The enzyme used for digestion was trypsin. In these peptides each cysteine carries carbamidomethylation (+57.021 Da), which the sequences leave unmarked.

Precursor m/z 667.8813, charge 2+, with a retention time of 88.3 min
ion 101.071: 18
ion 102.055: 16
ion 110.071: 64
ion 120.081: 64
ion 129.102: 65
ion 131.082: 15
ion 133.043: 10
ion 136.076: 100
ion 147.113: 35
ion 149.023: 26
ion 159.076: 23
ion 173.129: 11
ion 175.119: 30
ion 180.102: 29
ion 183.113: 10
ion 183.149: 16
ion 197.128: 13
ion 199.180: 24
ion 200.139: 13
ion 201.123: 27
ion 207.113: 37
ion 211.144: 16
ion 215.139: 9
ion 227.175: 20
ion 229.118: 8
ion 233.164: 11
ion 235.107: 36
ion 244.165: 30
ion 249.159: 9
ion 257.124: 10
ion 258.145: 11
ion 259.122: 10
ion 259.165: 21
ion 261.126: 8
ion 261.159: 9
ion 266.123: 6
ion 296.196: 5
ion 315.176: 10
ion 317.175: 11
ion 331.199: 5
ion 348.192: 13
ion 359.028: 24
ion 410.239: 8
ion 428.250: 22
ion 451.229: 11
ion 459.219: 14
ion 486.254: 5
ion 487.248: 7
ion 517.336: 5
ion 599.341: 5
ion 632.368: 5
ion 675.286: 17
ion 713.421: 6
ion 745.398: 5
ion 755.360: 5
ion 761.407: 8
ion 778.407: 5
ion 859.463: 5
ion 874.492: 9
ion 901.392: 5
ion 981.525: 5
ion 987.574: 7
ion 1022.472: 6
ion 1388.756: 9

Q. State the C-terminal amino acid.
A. K, lysine.

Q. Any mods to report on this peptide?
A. None.

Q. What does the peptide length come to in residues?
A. 11 residues in total.

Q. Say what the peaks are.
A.
m/z 136.076: imm. Y
m/z 129.102: y1-H2O
m/z 207.113: a2
m/z 235.107: b2
m/z 147.113: y1
m/z 102.055: imm. E
m/z 348.192: b3
m/z 258.145: y2-H2O
m/z 874.492: y7
m/z 761.407: y6
m/z 987.574: y8
m/z 517.336: y4
m/z 486.254: int. LEDK
m/z 632.368: y5

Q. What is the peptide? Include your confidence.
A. AYLLLEDKLEK (prob. 0.99)

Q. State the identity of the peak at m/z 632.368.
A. The peak at m/z 632.368 is the ion y5, which here means the last 5 residues (DKLEK), charge 1+.

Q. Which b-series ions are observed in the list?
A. b2 and b3.